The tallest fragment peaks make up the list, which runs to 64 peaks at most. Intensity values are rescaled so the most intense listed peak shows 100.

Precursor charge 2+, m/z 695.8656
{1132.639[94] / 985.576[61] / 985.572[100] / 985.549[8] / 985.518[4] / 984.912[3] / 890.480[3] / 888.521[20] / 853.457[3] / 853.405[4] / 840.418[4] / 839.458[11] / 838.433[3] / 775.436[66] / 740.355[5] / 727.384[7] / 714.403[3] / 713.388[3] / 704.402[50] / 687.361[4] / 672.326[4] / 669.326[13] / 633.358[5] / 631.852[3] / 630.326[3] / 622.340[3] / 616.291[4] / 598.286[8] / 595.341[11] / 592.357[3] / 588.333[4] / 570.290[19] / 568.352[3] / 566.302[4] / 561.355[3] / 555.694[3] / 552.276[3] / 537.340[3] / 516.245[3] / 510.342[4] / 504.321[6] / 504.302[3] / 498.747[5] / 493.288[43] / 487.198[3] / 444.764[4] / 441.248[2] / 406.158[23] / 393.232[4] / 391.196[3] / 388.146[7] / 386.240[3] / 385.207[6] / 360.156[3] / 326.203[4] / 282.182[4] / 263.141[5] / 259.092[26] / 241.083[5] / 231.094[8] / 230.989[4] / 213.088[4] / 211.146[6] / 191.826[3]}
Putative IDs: {"EEFPIAAEIMLK": "high"}
Mods: none
Formula: C64H103N13O19S
Calculated monoisotopic mass: 1389.7214 Da
Precursor mass error: -3.4 ppm
Backbone bonds with an ion: 7 of 11
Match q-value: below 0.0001
Assignments:
{1132.639[94] y10+ / 985.576[61] y9+ / 985.572[100] ? / 985.549[8] ? / 985.518[4] ? / 984.912[3] ? / 890.480[3] ? / 888.521[20] y8+ / 853.457[3] ? / 853.405[4] ? / 840.418[4] ? / 839.458[11] ? / 838.433[3] ? / 775.436[66] y7+ / 740.355[5] b7-H2O+ / 727.384[7] ? / 714.403[3] ? / 713.388[3] ? / 704.402[50] y6+ / 687.361[4] prec-NH3++ / 672.326[4] ? / 669.326[13] b6-H2O+ / 633.358[5] y5+ / 631.852[3] ? / 630.326[3] ? / 622.340[3] y11-H2O++ / 616.291[4] b5+ / 598.286[8] b5-H2O+ / 595.341[11] internal PIAAEI / 592.357[3] ? / 588.333[4] ? / 570.290[19] ? / 568.352[3] ? / 566.302[4] ? / 561.355[3] ? / 555.694[3] ? / 552.276[3] ? / 537.340[3] ? / 516.245[3] ? / 510.342[4] ? / 504.321[6] y4+ / 504.302[3] ? / 498.747[5] ? / 493.288[43] y9++ / 487.198[3] ? / 444.764[4] y8++ / 441.248[2] ? / 406.158[23] b3+ / 393.232[4] ? / 391.196[3] ? / 388.146[7] b3-H2O+ / 386.240[3] ? / 385.207[6] internal IAAE / 360.156[3] ? / 326.203[4] ? / 282.182[4] internal PIA / 263.141[5] ? / 259.092[26] b2+ / 241.083[5] b2-H2O+ / 231.094[8] a2+ / 230.989[4] ? / 213.088[4] ? / 211.146[6] ? / 191.826[3] ?}

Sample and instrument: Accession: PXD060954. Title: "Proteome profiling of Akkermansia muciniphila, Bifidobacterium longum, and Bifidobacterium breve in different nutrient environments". The sample analysed here came from Akkermansia muciniphila ATCC BAA-835. Sample details: strain: ATCC BAA-835; treatment: monoculture; medium: BHI base medium; material: cell pellet; time: 24 h. Proteins were proteolysed with trypsin. Instrument | timsTOF Pro.